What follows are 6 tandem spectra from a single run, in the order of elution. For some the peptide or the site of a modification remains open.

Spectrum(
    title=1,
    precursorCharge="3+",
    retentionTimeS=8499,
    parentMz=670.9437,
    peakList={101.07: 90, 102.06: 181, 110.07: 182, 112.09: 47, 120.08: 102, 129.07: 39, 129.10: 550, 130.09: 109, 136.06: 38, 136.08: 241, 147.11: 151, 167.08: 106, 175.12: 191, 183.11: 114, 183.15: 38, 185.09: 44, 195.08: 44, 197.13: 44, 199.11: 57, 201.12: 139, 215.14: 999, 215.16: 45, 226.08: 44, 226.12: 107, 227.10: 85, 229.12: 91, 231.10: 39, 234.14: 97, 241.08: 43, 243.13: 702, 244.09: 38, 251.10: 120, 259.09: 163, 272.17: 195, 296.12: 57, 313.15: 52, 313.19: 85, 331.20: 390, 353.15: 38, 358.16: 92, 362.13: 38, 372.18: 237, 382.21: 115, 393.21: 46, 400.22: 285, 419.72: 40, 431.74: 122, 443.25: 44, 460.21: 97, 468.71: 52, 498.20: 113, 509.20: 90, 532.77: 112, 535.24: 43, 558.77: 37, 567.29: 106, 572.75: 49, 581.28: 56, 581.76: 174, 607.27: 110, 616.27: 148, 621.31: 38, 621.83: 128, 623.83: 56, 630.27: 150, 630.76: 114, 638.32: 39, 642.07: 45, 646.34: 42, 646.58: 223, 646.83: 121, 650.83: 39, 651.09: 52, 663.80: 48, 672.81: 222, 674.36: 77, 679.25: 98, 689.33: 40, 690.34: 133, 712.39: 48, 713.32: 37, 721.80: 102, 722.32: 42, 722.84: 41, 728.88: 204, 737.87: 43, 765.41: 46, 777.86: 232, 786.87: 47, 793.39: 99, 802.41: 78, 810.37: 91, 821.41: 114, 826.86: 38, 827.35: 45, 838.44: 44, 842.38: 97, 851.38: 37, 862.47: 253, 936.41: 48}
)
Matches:
1. IEEVLS[Phospho]PEGS[Phospho]PSKS[Phospho]PSK, 0.95
Elemental formula: C76H130N19O38P3 | Source protein: Gamma-adducin (ADD3, Q9UEY8) | Protein positions: 668-684 | Species: Homo sapiens | Order taken from the database: I1-E2, V4-S6, P7-S10, S12-K13
Explained peaks: 147.11 is y1, 234.14 is y2, 331.20 is y3, 498.20 is y4, 713.32 is y6, 810.37 is y7, 630.76 is y11 2+, 243.13 is b2, 372.18 is b3, 129.10 is y1-H2O, 130.09 is y1-NH3, 313.19 is y3-H2O, 400.22 is y4-H3PO4, 712.39 is y7-H3PO4, 936.41 is y9-H3PO4, 468.71 is y9-H3PO4 2+, 581.76 is y11-H3PO4 2+, 721.80 is y13-H3PO4 2+, 215.14 is a2, 358.16 is int EEV, 509.20 is int EVLS[Phospho], 102.06 is E immonium

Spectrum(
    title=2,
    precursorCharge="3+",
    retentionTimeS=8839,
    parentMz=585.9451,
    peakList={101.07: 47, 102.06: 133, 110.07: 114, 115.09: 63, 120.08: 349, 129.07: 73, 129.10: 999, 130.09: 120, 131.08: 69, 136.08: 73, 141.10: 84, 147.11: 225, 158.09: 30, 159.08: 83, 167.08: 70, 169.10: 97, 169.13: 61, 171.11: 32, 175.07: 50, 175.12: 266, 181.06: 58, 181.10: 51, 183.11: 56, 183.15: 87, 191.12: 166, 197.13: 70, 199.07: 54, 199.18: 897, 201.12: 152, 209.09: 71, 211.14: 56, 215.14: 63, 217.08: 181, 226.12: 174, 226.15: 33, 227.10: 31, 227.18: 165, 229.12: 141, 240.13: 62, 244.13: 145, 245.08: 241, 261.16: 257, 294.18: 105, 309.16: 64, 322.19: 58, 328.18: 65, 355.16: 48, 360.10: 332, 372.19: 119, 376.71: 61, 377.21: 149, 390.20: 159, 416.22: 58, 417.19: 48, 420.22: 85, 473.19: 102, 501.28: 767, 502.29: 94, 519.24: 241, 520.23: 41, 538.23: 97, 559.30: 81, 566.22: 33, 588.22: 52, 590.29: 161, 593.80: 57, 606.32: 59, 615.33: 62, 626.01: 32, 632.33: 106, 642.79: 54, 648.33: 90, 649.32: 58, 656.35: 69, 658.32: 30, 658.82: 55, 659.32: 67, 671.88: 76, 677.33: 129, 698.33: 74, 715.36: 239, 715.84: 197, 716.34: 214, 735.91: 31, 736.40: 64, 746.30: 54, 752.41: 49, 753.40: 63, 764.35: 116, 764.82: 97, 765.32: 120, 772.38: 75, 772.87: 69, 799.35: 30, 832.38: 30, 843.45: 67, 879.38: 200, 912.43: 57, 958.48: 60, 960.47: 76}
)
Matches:
1. LLDEDLDKT[Phospho]LEENK picked at isotope +1, 0.99
Elemental formula: C71H120N17O32P | Source protein: Kinesin-like protein KIF20B (KIF20B, Q96Q89) | Protein positions: 552-565 | Species: Homo sapiens | Order taken from the database: D3-E4, D5-T9
Explained peaks: 147.11 is y1, 261.16 is y2, 131.08 is y2 2+, 390.20 is y3, 519.24 is y4, 632.33 is y5, 642.79 is y10 2+, 764.82 is y12 2+, 227.18 is b2, 129.10 is y1-H2O, 130.09 is y1-NH3, 244.13 is y2-NH3, 372.19 is y3-H2O, 715.36 is y6-H3PO4, 958.48 is y8-H3PO4, 593.80 is y10-H3PO4 2+, 658.32 is y11-H3PO4 2+, 715.84 is y12-H3PO4 2+, 772.38 is y13-H3PO4 2+, 199.18 is a2, 360.10 is int DED, 473.19 is int LDED, 538.23 is int LDKT[Phospho], 102.06 is E immonium, 658.82 is y11-H3PO4 2+ isotope, 659.32 is y11-H3PO4 2+ 2nd isotope, 716.34 is y12-H3PO4 2+ isotope, 765.32 is y12 2+ isotope

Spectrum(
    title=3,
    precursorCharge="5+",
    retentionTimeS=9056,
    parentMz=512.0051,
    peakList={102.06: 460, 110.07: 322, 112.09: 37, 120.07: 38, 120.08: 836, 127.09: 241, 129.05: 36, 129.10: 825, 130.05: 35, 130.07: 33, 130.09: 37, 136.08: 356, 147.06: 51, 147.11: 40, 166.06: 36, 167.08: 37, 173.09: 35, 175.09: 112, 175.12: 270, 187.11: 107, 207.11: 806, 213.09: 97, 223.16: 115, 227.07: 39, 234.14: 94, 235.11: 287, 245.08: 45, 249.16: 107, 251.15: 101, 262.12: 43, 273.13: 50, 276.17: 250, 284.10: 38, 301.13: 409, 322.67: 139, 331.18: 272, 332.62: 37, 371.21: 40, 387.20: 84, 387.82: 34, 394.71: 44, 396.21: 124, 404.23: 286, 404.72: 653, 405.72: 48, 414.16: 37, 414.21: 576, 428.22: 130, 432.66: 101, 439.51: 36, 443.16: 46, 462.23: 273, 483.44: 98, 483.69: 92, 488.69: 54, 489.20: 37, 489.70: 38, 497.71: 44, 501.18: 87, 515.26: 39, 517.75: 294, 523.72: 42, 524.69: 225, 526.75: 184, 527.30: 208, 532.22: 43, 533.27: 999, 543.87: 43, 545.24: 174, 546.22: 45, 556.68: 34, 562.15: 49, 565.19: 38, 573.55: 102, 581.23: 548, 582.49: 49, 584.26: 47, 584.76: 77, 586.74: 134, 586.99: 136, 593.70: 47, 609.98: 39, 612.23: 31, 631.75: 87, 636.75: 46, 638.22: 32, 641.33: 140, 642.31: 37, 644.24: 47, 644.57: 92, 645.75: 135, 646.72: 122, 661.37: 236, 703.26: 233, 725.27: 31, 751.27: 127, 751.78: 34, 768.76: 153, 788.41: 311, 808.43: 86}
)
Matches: unknown

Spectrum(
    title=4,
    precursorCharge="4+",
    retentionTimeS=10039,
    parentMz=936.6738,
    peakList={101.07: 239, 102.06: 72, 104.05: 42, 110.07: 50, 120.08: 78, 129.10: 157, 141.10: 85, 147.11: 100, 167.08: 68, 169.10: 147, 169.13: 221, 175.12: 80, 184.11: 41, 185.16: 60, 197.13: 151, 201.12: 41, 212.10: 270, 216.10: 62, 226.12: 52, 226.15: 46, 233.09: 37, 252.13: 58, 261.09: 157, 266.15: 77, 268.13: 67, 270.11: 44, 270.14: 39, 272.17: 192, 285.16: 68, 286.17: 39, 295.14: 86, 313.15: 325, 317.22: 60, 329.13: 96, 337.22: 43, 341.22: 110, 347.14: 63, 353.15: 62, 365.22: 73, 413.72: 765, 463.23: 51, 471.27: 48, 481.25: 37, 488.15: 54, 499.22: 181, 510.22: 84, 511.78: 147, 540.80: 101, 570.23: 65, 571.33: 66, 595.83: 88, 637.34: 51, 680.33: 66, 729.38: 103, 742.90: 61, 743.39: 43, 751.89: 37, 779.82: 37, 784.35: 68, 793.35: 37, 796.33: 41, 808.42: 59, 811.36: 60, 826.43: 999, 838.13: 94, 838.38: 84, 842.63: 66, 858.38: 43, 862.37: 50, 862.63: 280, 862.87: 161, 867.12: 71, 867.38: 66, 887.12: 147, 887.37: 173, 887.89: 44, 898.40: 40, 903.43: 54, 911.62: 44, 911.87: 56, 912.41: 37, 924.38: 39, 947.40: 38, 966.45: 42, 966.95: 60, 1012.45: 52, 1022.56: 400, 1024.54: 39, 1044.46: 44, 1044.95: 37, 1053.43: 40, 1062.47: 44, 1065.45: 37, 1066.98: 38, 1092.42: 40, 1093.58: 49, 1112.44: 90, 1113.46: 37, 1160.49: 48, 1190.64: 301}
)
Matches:
1. MSQPGS[Phospho]PSPKTPTPSTPGDTQPNT[Phospho]PAPVPPAEDGIK picked at isotope +2, 0.20
2. MSQPGSPS[Phospho]PKTPTPSTPGDTQPNT[Phospho]PAPVPPAEDGIK picked at isotope +2, 0.15
3. MSQPGS[Phospho]PS[Phospho]PKTPTPSTPGDTQPNTPAPVPPAEDGIK picked at isotope +2, 0.10
4. MSQPGSPSPKT[Phospho]PTPSTPGDTQPNT[Phospho]PAPVPPAEDGIK picked at isotope +2, 0.05
5. other, 0.50
Explained peaks, taking the likeliest candidate: 147.11 is y1, 317.22 is y3, 729.38 is y7, 826.43 is y8, 413.72 is y8 2+, 1022.56 is y10, 511.78 is y10 2+, 1190.64 is y12, 595.83 is y12 2+, 347.14 is b3, 129.10 is y1-H2O, 808.42 is y8-H2O, 637.34 is y13-H3PO4 2+, 742.90 is y15-H3PO4 2+, 329.13 is b3-H2O, 570.23 is b6-H3PO4, 1160.49 is b11-H2O, 266.15 is int PAP, 270.11 is int PGD, 295.14 is int SQP-H2O, 313.15 is int SQP, 365.22 is int PAPV, 499.22 is int PGDTQ, 510.22 is int PPAED, 101.07 is Q immonium, 102.06 is E immonium, 104.05 is M immonium

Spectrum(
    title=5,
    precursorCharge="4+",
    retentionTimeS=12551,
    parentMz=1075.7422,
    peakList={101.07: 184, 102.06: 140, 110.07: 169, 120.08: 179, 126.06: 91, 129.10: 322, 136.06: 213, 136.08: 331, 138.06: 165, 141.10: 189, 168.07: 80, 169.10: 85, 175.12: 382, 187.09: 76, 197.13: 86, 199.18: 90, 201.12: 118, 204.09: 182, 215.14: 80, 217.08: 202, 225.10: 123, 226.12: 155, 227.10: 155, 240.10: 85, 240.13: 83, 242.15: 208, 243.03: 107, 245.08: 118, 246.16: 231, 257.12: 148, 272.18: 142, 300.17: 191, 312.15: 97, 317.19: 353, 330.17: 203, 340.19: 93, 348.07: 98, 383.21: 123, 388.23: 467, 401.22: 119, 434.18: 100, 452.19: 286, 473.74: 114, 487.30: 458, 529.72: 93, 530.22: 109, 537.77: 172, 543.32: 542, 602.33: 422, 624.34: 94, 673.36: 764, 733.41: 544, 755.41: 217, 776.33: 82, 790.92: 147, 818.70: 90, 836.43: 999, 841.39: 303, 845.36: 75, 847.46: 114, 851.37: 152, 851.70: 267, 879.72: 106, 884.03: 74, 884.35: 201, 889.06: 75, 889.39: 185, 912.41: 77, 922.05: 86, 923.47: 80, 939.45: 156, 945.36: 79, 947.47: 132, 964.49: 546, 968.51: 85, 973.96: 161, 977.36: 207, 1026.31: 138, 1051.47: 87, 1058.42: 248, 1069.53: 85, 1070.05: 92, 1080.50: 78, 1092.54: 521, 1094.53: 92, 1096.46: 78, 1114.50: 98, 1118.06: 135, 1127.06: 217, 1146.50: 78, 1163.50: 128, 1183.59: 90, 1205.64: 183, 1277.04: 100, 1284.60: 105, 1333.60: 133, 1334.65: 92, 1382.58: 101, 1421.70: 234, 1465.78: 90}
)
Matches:
1. LWTLS[Phospho]ANDM[Oxidation]EDDSMDLIDSDELLDPEDLKKPDPASLR picked at isotope +1, 0.35
2. LWTLS[Phospho]ANDMEDDSM[Oxidation]DLIDSDELLDPEDLKKPDPASLR picked at isotope +1, 0.30
3. LWTLSANDM[Oxidation]EDDS[Phospho]MDLIDSDELLDPEDLKKPDPASLR picked at isotope +1, 0.20
4. other, 0.15
Source protein: Anamorsin (CIAPIN1, Q6FI81) | Protein positions: 197-233 | Species: Homo sapiens
Explained peaks, taking the likeliest candidate: 175.12 is y1, 543.32 is y5, 755.41 is y7, 733.41 is y13 2+, 790.92 is y14 2+, 847.46 is y15 2+, 968.51 is y17 2+, 1127.06 is y20 2+, 300.17 is b2, 401.22 is b3, 1118.06 is y20-H2O 2+, 383.21 is b3-H2O, 272.18 is a2, 102.06 is E immonium

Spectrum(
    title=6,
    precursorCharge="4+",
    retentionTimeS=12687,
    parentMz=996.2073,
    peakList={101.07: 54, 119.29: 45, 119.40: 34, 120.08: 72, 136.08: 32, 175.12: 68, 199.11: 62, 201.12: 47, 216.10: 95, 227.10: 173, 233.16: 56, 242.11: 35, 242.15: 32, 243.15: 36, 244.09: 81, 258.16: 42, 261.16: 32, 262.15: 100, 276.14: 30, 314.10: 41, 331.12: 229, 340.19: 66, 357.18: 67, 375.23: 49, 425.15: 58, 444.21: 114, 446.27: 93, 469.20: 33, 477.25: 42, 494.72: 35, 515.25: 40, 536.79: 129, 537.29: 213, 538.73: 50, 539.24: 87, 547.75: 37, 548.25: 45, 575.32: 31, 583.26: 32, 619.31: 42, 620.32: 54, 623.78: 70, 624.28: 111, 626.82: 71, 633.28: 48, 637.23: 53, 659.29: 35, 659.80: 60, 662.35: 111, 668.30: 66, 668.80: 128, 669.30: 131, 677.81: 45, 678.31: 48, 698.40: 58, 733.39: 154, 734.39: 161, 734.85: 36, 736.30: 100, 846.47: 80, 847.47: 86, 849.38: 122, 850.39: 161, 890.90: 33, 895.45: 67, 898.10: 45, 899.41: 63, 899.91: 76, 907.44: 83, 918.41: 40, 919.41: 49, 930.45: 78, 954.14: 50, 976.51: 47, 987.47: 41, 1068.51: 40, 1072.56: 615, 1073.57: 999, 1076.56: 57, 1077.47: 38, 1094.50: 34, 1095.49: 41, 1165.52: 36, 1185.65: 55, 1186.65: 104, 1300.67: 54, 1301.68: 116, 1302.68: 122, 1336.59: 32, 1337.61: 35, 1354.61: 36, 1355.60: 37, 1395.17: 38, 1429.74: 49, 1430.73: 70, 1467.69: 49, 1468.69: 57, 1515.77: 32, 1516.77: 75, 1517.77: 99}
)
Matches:
1. IFQGYS[Phospho]FVAPS[Phospho]ILFDHNNAVMTDGLEAPGAGDRPGR picked at isotope +2, 0.30
2. IFQGY[Phospho]SFVAPS[Phospho]ILFDHNNAVMTDGLEAPGAGDRPGR picked at isotope +2, 0.10
3. other, 0.60
Explained peaks, taking the likeliest candidate: 175.12 is y1, 243.15 is y4 2+, 477.25 is y10 2+, 626.82 is y13 2+, 261.16 is b2, 1395.17 is y27-H3PO4 2+, 233.16 is a2, 101.07 is Q immonium, 120.08 is F immonium, 136.08 is Y immonium

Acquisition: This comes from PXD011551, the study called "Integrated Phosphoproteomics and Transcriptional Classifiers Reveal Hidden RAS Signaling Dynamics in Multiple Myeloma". Taxonomy: Homo sapiens. Experimental condition: health: multiple myeloma; strain: MM.1S; extract: phosphopeptide enrichment (Fe3+-IMAC). Protease used: trypsin. Tandem mass spectra were obtained on Q Exactive Plus by means of HCD fragmentation.